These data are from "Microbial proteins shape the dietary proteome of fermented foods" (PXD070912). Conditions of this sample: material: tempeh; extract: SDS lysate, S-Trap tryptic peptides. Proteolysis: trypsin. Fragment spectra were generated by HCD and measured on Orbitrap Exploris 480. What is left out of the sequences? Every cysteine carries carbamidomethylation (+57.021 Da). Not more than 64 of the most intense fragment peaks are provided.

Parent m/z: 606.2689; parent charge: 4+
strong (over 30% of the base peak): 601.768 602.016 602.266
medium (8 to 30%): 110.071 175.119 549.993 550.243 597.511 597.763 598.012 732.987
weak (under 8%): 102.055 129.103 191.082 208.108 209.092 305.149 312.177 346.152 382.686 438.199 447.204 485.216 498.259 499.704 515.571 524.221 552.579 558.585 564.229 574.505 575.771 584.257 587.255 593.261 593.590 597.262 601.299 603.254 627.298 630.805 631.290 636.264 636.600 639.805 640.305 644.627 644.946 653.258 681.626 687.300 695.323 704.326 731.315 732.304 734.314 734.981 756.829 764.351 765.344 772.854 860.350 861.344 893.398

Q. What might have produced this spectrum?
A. QPHQEEEHEQKEEHEWHR (very strong, 99%)

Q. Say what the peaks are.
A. 102.055 is immonium E; 110.071 is immonium H; 175.119 is y1; 208.108 is b2-18; 209.092 is b2-17; 305.149 is y4-18^2+; 312.177 is y2; 346.152 is b3-17; 382.686 is y5^2+; 438.199 is y6-18^2+; 447.204 is y6^2+; 498.259 is y3; 499.704 is b8-17^2+; 515.571 is y11^3+; 549.993 is y16^4+; 550.243 is y16^4+ 13C; 558.585 is y12^3+; 564.229 is b9-17^2+; 575.771 is y8^2+; 601.768 is precursor-18^4+; 602.016 is precursor-17^4+; 602.266 is b5-18; 603.254 is b5-17; 627.298 is y4; 630.805 is y9-18^2+; 631.290 is y9-17^2+; 639.805 is y9^2+; 640.305 is y9^2+ 13C; 687.300 is y15^3+; 695.323 is y10-18^2+; 704.326 is y10^2+; 731.315 is b6-18; 732.304 is b6-17; 732.987 is y16^3+; 756.829 is b12-17^2+; 764.351 is y5; 765.344 is b12^2+; 772.854 is y11^2+; 860.350 is b7-18; 861.344 is b7-17; 893.398 is y6